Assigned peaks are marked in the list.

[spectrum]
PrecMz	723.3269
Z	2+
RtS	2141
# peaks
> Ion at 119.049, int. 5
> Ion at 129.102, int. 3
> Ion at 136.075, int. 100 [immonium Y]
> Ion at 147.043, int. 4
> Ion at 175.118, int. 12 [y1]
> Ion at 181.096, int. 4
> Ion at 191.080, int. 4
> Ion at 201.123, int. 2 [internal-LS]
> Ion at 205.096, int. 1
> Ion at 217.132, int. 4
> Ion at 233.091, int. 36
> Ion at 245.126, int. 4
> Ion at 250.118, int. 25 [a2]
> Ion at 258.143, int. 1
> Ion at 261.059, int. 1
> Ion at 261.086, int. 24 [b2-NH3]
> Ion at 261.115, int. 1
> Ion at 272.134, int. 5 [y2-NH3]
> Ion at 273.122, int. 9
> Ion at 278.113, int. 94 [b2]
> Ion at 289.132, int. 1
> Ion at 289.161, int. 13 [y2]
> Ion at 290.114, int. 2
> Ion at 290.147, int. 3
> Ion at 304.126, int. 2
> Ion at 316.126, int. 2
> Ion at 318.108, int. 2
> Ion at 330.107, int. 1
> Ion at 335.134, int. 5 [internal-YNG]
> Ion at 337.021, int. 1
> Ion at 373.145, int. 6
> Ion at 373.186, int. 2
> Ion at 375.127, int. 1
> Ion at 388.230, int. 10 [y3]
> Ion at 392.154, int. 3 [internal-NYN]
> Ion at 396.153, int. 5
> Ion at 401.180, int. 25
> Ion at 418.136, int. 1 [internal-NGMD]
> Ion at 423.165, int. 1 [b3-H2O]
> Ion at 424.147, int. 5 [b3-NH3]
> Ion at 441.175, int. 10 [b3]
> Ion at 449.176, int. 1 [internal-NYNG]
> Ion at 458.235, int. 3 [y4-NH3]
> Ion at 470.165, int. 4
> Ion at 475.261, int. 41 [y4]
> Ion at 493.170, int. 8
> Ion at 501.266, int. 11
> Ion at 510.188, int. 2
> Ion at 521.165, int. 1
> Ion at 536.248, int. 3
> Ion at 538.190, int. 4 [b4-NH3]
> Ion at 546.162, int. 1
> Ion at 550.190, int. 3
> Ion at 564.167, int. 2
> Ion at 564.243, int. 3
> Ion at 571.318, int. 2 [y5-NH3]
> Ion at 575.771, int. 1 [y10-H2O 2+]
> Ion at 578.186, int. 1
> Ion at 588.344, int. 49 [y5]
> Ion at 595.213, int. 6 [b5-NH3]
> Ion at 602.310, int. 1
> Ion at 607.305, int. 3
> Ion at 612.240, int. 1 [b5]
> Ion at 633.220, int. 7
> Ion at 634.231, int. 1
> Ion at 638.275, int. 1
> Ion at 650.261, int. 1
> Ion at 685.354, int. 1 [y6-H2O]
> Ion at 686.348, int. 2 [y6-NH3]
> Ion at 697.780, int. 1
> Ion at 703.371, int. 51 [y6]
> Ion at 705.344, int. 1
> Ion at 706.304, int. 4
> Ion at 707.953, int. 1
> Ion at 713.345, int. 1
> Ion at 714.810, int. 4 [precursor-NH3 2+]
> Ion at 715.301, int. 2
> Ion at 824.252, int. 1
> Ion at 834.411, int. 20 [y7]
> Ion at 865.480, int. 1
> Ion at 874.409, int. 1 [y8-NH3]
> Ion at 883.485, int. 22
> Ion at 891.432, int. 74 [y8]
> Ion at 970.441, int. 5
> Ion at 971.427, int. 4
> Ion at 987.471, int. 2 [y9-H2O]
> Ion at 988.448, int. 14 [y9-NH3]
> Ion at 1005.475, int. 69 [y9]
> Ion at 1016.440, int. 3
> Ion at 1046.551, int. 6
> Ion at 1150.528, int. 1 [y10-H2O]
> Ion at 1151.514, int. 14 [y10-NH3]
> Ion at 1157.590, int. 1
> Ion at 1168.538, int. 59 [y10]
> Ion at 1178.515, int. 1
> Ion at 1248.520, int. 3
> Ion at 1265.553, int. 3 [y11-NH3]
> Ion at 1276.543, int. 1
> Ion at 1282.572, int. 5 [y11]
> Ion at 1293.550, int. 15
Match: YNYNGMDLSVNR - 99%
Elemental formula: C61H92N18O21S
Backbone bonds with an ion: 11 of 11
Stretches of unproven order: none

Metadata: Derived from Homo sapiens. Fragmented using HCD.